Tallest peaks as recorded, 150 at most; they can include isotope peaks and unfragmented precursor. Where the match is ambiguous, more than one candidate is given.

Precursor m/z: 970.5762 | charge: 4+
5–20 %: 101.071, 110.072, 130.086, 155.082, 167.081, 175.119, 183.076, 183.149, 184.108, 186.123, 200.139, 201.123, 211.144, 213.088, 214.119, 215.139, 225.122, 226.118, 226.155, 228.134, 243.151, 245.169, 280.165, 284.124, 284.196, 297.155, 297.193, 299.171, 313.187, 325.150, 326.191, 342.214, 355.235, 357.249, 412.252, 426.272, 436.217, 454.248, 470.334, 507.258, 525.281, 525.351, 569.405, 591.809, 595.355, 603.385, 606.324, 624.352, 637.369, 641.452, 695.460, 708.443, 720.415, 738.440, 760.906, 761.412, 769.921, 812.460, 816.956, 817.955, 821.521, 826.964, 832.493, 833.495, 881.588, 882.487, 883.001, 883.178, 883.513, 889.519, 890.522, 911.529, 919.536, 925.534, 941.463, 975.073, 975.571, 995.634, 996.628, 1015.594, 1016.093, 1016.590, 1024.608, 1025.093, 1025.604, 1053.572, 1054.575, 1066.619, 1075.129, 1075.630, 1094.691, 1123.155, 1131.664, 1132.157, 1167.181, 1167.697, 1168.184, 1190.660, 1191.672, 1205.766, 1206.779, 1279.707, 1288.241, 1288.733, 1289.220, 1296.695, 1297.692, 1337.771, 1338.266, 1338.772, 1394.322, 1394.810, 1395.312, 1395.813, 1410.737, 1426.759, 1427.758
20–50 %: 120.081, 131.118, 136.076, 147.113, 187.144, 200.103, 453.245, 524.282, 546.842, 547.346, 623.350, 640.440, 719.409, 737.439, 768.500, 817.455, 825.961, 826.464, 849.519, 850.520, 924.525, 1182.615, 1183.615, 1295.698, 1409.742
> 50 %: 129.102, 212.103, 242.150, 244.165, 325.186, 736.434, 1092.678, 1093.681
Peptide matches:
1. LQLAIRNDEELNKLLGKVTIAQGGVLPNIQAVLLPK (confidence 0.99)
Modifications: none; Elemental formula: C175H304N48O50; Calculated monoisotopic mass: 3878.2721 Da; Precursor mass error: +0.9 ppm; Share of listed intensity explained: 68%; Bonds covered: 27 of 35; Stretches of unproven order: L1-Q2, I5-R6, N7-D8, K13-L14, L15-K17, Q22-G24
Marked peaks: 147.113 (y1 +K), 244.165 (y2 +P), 357.249 (y3 +L), 470.334 (y4 +L), 569.405 (y5 +V), 640.440 (y6 +A), 768.500 (y7 +Q), 881.588 (y8 +I), 995.634 (y9 +N), 1092.678 (y10 +P), 546.842 (y10++), 1205.766 (y11 +L), 603.385 (y11++), 242.150 (b2 +LQ), 355.235 (b3 +L), 426.272 (b4 +A), 695.460 (b6 +IR), 924.525 (b8 +ND), 1053.572 (b9 +E), 1182.615 (b10 +E), 591.809 (b10++), 1295.698 (b11 +L), 1409.742 (b12 +N), 825.961 (b14++ +KL), 975.073 (b17++ +LGK), 1024.608 (b18++ +V), 1075.129 (b19++ +T), 1131.664 (b20++ +I), 1167.181 (b21++ +A), 1288.241 (b24++ +QGG), 1337.771 (b25++ +V), 1394.322 (b26++ +L), 129.102 (y1-H2O), 130.086 (y1-NH3), 226.155 (y2-H2O), 225.122 (b2-NH3), 760.906 (b13-NH3++), 816.956 (b14-H2O++), 817.455 (b14-NH3++), 1015.594 (b18-H2O++), 1123.155 (b20-NH3++), 1279.707 (b24-NH3++), 183.149 (internal-LP-CO), 184.108 (internal-PN-CO), 186.123 (internal-GK), 187.144 (internal-TI-CO), 200.103 (internal-AQ), 200.139 (internal-LN-CO), 201.123 (internal-VT), 211.144 (internal-LP), 212.103 (internal-PN), 214.119 (internal-GGV), 215.139 (internal-TI), 228.134 (internal-LN), 284.196 (internal-LLG), 299.171 (internal-QAV), 313.187 (internal-QLA), 325.186 (internal-LPN), 453.245 (internal-PNIQ), 524.282 (internal-PNIQA), 623.350 (internal-PNIQAV), 101.071 (immonium Q), 243.151 (b2 M+1), 245.169 (y2 M+1), 326.191 (internal-LPN M+1), 454.248 (internal-PNIQ M+1), 525.281 (internal-PNIQA M+1), 547.346 (y10++ M+1), 624.352 (internal-PNIQAV M+1), 761.412 (b13-NH3++ M+1), 817.955 (b14-NH3++ M+1), 826.464 (b14++ M+1), 826.964 (b14++ M+2), 925.534 (b8 M+1), 975.571 (b17++ M+1), 1016.093 (b18-H2O++ M+1), 1016.590 (b18-H2O++ M+2), 1054.575 (b9 M+1), 1075.630 (b19++ M+1), 1093.681 (y10 M+1), 1094.691 (y10 M+2), 1132.157 (b20++ M+1), 1183.615 (b10 M+1), 1206.779 (y11 M+1), 1288.733 (b24++ M+1), 1296.695 (b11 M+1), 1297.692 (b11 M+2), 1338.266 (b25++ M+1), 1338.772 (b25++ M+2), 1410.737 (b12 M+1)

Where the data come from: Organism: Homo sapiens. Sample details: material: peripheral blood mononuclear cells; treatment: inflammatory stimulation; extract: nuclear proteins; method: Q Exactive LC-MS/MS. Acquired with HCD fragmentation.